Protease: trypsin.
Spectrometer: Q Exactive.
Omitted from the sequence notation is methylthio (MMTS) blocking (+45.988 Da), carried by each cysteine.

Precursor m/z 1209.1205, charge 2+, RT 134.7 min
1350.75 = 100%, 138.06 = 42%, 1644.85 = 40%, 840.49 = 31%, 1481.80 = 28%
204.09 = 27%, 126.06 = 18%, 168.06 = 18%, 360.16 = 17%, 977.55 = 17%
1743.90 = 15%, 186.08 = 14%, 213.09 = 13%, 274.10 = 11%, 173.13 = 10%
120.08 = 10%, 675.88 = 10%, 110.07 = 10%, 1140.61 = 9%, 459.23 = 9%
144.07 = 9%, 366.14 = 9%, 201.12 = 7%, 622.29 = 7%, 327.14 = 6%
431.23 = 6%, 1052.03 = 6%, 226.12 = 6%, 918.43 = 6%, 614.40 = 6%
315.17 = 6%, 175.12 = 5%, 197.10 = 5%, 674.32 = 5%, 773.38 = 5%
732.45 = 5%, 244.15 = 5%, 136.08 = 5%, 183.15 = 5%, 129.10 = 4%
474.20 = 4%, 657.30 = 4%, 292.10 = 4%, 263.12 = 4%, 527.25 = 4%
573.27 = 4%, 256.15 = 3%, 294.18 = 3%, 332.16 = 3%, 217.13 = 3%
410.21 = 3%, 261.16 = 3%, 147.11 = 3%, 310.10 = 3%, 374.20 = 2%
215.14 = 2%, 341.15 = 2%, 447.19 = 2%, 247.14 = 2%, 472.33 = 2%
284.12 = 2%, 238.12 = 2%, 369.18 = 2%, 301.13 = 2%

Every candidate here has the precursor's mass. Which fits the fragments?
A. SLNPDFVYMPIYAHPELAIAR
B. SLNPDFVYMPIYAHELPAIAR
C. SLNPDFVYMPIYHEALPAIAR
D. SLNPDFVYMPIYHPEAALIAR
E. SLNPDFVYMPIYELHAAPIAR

D, i.e. SLNPDFVYMPIYHPEAALIAR.

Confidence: 0.99
Peak identities: 110.07 -> H immonium, 120.08 -> F immonium, 136.08 -> Y immonium, 173.13 -> a2, 175.12 -> y1, 201.12 -> b2, 213.09 -> internal-PD, 247.14 -> internal-FV, 301.13 -> internal-YH, 315.17 -> b3, 360.16 -> internal-PDF, 369.18 -> internal-PEAA, 374.20 -> internal-PIY, 410.21 -> internal-FVY, 459.23 -> internal-PDFV, 472.33 -> y4, 474.20 -> internal-NPDF, 527.25 -> b5, 614.40 -> y6, 622.29 -> internal-PDFVY, 657.30 -> b6-NH3, 674.32 -> b6, 675.88 -> y12²⁺, 773.38 -> b7, 840.49 -> y8, 918.43 -> b8-H2O, 977.55 -> y9, 1052.03 -> y18²⁺, 1140.61 -> y10, 1350.75 -> y12, 1481.80 -> y13, 1644.85 -> y14, 1743.90 -> y15